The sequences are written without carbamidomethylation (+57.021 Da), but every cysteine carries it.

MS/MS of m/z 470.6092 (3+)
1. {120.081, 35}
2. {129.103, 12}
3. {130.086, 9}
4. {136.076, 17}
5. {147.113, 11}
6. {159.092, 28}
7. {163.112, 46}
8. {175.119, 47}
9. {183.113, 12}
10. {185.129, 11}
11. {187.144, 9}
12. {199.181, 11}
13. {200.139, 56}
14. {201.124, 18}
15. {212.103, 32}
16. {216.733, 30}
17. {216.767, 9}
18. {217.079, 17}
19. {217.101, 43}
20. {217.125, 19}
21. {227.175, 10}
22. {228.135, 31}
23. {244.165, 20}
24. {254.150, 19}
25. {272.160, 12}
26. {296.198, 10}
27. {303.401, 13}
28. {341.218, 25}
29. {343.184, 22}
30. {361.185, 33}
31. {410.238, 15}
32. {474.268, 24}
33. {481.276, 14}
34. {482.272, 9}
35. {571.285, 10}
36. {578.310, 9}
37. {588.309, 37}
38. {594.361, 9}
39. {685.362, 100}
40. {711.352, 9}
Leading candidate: NLIASLIPNIADR
How sure: 0.99
Chemical formula: C62H108N18O19
Mass error: +1.4 ppm
Share of listed intensity explained: 59%
Backbone bonds with an ion: 7 of 12
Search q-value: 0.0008
Organism: Mus musculus
Order not fixed by the main ion series: N1-L2, A4-I7, A11-D12
Ion assignments: 685.362 [y6], 200.139 [a2], 175.119 [y1], 588.309 [y5], 361.185 [y3], 212.103 [internal PN], 228.135 [b2], 341.218 [b3], 474.268 [y4], 343.184 [y6^2], 254.150 [internal IAS-H2O], 201.124 [internal SL], 481.276 [b5-H2O], 272.160 [internal IAS], 183.113 [internal SL-H2O], 199.181 [internal LI-CO], 185.129 [internal IA], 571.285 [y5-NH3], 227.175 [internal LI], 594.361 [b6-H2O]

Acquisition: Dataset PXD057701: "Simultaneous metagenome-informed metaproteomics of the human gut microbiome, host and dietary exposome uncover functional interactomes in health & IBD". Species listed for the study: Homo sapiens and Mus musculus. The enzyme used for digestion was trypsin. Fragmentation = HCD.